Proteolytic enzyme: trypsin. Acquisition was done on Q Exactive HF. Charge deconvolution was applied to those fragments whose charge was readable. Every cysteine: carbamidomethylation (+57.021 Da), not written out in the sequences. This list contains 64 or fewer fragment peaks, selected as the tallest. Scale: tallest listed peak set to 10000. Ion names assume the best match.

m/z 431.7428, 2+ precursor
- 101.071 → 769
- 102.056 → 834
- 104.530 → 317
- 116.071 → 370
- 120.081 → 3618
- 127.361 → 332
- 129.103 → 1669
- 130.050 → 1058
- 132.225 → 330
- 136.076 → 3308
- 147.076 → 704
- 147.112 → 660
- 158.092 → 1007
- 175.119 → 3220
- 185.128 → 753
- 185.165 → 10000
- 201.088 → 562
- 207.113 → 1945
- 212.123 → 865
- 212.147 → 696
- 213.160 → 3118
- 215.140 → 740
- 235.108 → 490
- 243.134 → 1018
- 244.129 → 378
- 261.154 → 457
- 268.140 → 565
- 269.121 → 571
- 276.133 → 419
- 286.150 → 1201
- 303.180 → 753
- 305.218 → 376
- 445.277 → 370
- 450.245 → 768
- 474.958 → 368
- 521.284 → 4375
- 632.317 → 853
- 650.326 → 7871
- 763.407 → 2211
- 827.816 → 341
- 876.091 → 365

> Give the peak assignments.
185.165 (a2); 650.326 (y5); 521.284 (y4); 120.081 (F immonium); 175.119 (y1); 213.160 (b2); 763.407 (y6); 286.150 (y2-NH3); 243.134 (int(LE)); 158.092 (y1-NH3); 632.317 (y5-H2O); 102.056 (E immonium); 101.071 (Q immonium); 450.245 (y3); 303.180 (y2); 215.140 (int(LE-CO)); 201.088 (int(EA)); 276.133 (int(FQ))

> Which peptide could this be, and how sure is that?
{"VLEAFQR": "99%"}

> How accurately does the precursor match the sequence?
Theoretical m/z = 431.7427, thus error = +0.2 ppm.

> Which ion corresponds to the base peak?
Peak at m/z 185.165, assigned a2: the first 2 residues (VL), charge 1+, minus CO.

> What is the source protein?
DNA-directed RNA polymerase subunit beta' (rpoC, Q0K607), residues 224 to 230.

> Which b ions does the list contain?
b2.